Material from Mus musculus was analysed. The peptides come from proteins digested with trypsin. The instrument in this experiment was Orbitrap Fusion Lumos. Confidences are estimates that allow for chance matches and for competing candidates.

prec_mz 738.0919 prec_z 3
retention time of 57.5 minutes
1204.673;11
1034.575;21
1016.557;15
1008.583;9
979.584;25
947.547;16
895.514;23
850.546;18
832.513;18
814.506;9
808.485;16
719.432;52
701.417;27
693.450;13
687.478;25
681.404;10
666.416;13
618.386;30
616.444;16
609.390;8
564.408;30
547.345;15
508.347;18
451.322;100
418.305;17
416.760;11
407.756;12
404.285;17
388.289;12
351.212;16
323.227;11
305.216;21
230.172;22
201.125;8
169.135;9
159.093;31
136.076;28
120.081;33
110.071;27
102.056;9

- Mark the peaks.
  y1 +K[TMTpro] = 451.322, y2 +L = 564.408, y3 +E = 693.450, y4 +D = 808.485, y5 +S = 895.514, y6 +I = 1008.583, b1 +[TMTpro]-I = 418.305, b2 +E = 547.345, b3 +A = 618.386, b4 +T = 719.432, b5 +L = 832.513, b6 +D = 947.547, b7 +S = 1034.575, b9 +LG = 1204.673, b4-H2O = 701.417, b5-H2O = 814.506, b7-H2O = 1016.557, int. SL = 201.125, E immonium = 102.056, intact tag = 305.216

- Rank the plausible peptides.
  * [TMTpro]-IEATLDSLGISDELK[TMTpro] - 0.99